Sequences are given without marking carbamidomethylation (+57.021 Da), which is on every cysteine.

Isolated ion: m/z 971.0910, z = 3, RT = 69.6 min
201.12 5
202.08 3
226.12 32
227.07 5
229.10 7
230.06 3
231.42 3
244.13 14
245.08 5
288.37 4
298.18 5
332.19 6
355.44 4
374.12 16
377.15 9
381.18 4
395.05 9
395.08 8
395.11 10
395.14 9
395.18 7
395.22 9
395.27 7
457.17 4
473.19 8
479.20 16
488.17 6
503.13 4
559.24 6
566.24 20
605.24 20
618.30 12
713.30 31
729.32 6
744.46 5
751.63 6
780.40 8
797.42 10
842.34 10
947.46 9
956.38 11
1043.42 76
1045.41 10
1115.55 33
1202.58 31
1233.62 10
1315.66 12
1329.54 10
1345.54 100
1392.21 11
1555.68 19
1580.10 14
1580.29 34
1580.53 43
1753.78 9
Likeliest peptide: GSVYPMFNDFPTPISSQSNEFSGSCR, probability 90%
Intensity explained: 49%; Cleavages seen: 10 of 25; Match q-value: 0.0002; Protein's organism: Schistosoma mansoni; Observed mass: 2910.251 Da
Fragment assignments: 201.12 internal IS | 202.08 internal SN | 226.12 b3-H2O | 229.10 internal PM | 244.13 b3 | 298.18 internal PIS | 377.15 internal FND | 479.20 y4 | 566.24 y5 | 605.24 internal PMFND | 713.30 y6 | 842.34 y7 | 956.38 y8 | 1043.42 y9 | 1345.54 y12 | 1555.68 y14 | 1753.78 y16

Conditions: Material from Schistosoma mansoni was analysed. Sample details: material: esophageal fragment; time: adult, 45 days after mouse infection. The digestion used trypsin.